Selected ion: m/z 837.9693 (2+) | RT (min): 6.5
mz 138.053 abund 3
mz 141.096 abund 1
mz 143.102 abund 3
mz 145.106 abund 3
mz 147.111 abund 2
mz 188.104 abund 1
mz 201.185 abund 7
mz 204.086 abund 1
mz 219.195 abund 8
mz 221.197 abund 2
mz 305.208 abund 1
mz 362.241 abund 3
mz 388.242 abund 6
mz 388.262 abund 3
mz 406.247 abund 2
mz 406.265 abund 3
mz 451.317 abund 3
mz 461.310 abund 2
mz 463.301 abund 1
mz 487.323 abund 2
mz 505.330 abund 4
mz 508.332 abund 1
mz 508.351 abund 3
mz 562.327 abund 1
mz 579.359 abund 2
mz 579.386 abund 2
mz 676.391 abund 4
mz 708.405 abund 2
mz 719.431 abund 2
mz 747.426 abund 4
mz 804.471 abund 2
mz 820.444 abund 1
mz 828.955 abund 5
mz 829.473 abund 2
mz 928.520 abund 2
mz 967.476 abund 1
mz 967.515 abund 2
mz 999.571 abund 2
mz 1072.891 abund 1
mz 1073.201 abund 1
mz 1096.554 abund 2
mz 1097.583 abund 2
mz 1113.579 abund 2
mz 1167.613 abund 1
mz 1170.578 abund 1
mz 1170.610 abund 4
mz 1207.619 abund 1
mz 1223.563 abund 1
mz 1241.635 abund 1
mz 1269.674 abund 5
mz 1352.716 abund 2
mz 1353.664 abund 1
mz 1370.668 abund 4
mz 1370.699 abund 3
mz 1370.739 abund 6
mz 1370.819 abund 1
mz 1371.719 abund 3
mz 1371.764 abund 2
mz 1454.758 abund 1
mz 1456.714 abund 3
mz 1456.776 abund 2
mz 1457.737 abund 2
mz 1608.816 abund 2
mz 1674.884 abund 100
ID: (itraq8)-TVGNAGYEAGK(itraq8) (99%)
Modifications: an iTRAQ 8-plex tag on the N-terminus and an iTRAQ 8-plex tag on K11
Chemical formula: C59[13C]14H119N19[15N]2O23
Precursor error: +2.5 ppm
Intensity explained: 19%
Backbone bonds with an ion: 9 of 10
Neutral mass: 1673.924 Da
Stretches of unproven order: G6-Y7
Explained peaks:
mz 138.053 abund 3 unassigned
mz 141.096 abund 1 unassigned
mz 143.102 abund 3 unassigned
mz 145.106 abund 3 unassigned
mz 147.111 abund 2 unassigned
mz 188.104 abund 1 unassigned
mz 201.185 abund 7 unassigned
mz 204.086 abund 1 unassigned
mz 219.195 abund 8 unassigned
mz 221.197 abund 2 unassigned
mz 305.208 abund 1 unassigned
mz 362.241 abund 3 unassigned
mz 388.242 abund 6 unassigned
mz 388.262 abund 3 unassigned
mz 406.247 abund 2 unassigned
mz 406.265 abund 3 b1
mz 451.317 abund 3 y1
mz 461.310 abund 2 unassigned
mz 463.301 abund 1 unassigned
mz 487.323 abund 2 b2-H2O
mz 505.330 abund 4 b2
mz 508.332 abund 1 y2
mz 508.351 abund 3 unassigned
mz 562.327 abund 1 unassigned
mz 579.359 abund 2 unassigned
mz 579.386 abund 2 y3
mz 676.391 abund 4 b4
mz 708.405 abund 2 unassigned
mz 719.431 abund 2 a5
mz 747.426 abund 4 b5
mz 804.471 abund 2 unassigned
mz 820.444 abund 1 unassigned
mz 828.955 abund 5 prec-H2O²⁺
mz 829.473 abund 2 unassigned
mz 928.520 abund 2 y6
mz 967.476 abund 1 unassigned
mz 967.515 abund 2 b7
mz 999.571 abund 2 unassigned
mz 1072.891 abund 1 unassigned
mz 1073.201 abund 1 unassigned
mz 1096.554 abund 2 b8
mz 1097.583 abund 2 unassigned
mz 1113.579 abund 2 y8
mz 1167.613 abund 1 b9
mz 1170.578 abund 1 unassigned
mz 1170.610 abund 4 y9
mz 1207.619 abund 1 unassigned
mz 1223.563 abund 1 unassigned
mz 1241.635 abund 1 unassigned
mz 1269.674 abund 5 y10
mz 1352.716 abund 2 unassigned
mz 1353.664 abund 1 unassigned
mz 1370.668 abund 4 unassigned
mz 1370.699 abund 3 unassigned
mz 1370.739 abund 6 unassigned
mz 1370.819 abund 1 unassigned
mz 1371.719 abund 3 unassigned
mz 1371.764 abund 2 unassigned
mz 1454.758 abund 1 unassigned
mz 1456.714 abund 3 unassigned
mz 1456.776 abund 2 unassigned
mz 1457.737 abund 2 unassigned
mz 1608.816 abund 2 unassigned
mz 1674.884 abund 100 unassigned

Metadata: The sample was taken from Arachis hypogaea. The sample: run type: fraction series; material: shell; extract: high-pH reversed-phase peptide fraction; itraq channels: mixed treatment conditions. Digestion of the proteins employed trypsin. Instrument used: TripleTOF 5600.